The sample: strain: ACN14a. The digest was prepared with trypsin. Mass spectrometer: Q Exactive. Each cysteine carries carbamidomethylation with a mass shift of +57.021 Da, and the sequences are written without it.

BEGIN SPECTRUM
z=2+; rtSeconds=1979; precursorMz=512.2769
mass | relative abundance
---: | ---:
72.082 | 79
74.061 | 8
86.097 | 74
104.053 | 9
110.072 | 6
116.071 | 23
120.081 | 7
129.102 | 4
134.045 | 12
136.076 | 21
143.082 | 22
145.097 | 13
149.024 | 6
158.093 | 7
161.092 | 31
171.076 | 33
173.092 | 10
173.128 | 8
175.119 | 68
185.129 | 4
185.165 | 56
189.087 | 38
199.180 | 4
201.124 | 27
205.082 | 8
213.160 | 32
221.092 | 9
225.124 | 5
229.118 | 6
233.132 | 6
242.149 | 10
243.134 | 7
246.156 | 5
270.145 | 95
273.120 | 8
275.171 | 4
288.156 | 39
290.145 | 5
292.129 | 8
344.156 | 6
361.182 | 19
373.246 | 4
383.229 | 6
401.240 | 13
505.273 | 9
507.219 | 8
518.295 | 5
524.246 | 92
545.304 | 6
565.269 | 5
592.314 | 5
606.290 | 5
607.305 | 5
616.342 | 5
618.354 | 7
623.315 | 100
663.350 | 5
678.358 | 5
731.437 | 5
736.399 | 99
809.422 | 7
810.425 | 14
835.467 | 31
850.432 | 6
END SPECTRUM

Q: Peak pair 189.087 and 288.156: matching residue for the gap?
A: gap=99.069; residue=valine (V); residue mass=99.068

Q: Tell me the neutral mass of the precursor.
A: A neutral mass of 1022.539 Da follows from (m/z − 1.00728) × 2.

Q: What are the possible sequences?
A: STVLVYADR - 0.99

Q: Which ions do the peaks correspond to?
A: 175.119 = y1, 290.145 = y2, 361.182 = y3, 524.246 = y4, 623.315 = y5, 736.399 = y6, 835.467 = y7, 189.087 = b2, 288.156 = b3, 401.240 = b4, 158.093 = y1-NH3, 273.120 = y2-NH3, 344.156 = y3-NH3, 507.219 = y4-NH3, 606.290 = y5-NH3, 171.076 = b2-H2O, 270.145 = b3-H2O, 383.229 = b4-H2O, 161.092 = a2, 373.246 = a4, 173.128 = internal-TV-CO, 185.165 = internal-VL-CO, 201.124 = internal-TV, 213.160 = internal-VL, 72.082 = immonium V, 74.061 = immonium T, 86.097 = immonium L/I, 136.076 = immonium Y

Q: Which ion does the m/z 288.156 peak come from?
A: The ion b3 gives the peak at m/z 288.156; it corresponds to the first 3 residues (STV), charge 1+.

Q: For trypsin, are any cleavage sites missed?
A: Count: 0.